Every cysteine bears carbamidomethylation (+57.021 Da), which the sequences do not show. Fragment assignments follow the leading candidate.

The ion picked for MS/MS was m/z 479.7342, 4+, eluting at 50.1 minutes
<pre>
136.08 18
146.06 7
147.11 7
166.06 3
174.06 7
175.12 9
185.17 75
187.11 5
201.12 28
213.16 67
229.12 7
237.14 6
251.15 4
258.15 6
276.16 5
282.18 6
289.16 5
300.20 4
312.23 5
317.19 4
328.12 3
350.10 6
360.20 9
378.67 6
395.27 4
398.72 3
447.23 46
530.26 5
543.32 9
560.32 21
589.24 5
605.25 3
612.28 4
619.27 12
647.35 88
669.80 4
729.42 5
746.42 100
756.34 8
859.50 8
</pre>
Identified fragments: y_1 at 175.12, y_2 at 289.16, y_4 at 447.23, y_6 at 619.27, y_7 at 756.34, y_7^2 at 378.67, y_12^2 at 669.80, y_14^3 at 530.26, b_2 at 229.12, b_5-18 at 560.32, b_6-18 at 647.35, a_2 at 201.12, a_3 at 300.20
Assignment: DLVHLSHNMLHGDGTNR, probability 99%
Mods: none
Monoisotopic mass: 1914.9119 Da
Explained intensity: 39%
Species: Homo sapiens
Precursor neutral mass: 1914.908 Da

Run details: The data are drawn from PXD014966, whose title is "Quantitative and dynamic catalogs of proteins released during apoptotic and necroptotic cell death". Derived from Homo sapiens. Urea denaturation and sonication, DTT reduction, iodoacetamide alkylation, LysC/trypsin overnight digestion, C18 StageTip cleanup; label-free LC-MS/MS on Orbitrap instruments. Sample details: time: 3 h; method: label-free. Protease for the digest: trypsin. The fragments were produced by HCD.